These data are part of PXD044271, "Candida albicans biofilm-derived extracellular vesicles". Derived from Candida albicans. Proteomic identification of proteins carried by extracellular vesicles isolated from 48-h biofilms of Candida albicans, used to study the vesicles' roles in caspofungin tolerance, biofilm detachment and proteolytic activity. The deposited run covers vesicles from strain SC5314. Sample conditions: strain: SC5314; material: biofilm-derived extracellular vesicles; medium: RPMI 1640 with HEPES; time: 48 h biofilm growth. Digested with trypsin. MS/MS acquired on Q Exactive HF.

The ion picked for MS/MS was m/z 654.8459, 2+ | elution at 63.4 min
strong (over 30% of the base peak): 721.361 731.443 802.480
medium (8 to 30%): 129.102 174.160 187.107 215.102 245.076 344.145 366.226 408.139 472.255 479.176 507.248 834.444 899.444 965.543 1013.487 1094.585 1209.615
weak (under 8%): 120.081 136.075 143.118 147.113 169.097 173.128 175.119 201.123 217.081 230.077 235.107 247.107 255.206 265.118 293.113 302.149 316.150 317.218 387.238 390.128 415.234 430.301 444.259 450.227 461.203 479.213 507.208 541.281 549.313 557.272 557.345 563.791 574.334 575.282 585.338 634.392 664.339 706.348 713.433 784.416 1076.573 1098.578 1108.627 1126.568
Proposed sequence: VDEYAPGFLGIK
Probability: 99%
Modifications: none | Formula: C62H93N13O18 | Calculated monoisotopic mass: 1307.6762 Da | Precursor error: +0.8 ppm | Explained intensity: 68% | Backbone bonds with an ion: 9 of 11 | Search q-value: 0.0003 | Source protein: Cip1p (CIP1, A0A1D8PPI6) | Organism: Candida albicans
Peak assignments:
| m/z | ion |
|---|---|
| 731.443 | y7 |
| 802.480 | y8 |
| 215.102 | b2 |
| 965.543 | y9 |
| 344.145 | b3 |
| 408.139 | int(DEY) |
| 245.076 | int(DE) |
| 1094.585 | y10 |
| 187.107 | a2 |
| 366.226 | y7²⁺ |
| 1209.615 | y11 |
| 472.255 | int(PGFLG) |
| 129.102 | y1-H2O |
| 479.176 | int(DEYA) |
| 136.075 | Imm-Y |
| 317.218 | y3 |
| 585.338 | int(PGFLGI) |
| 169.097 | int(AP) |
| 430.301 | y4 |
| 461.203 | int(EYAP) |
| 634.392 | y6 |
| 265.118 | int(EY-CO) |
| 302.149 | int(PGF) |
| 293.113 | int(EY) |
| 507.208 | b4 |
| 479.213 | a4 |
| 415.234 | int(PGFL) |
| 120.081 | Imm-F |
| 390.128 | int(DEY-H2O) |
| 147.113 | y1 |
| 235.107 | int(YA) |
| 217.081 | int(DE-CO) |
| 316.150 | a3 |
| 1076.573 | y10-H2O |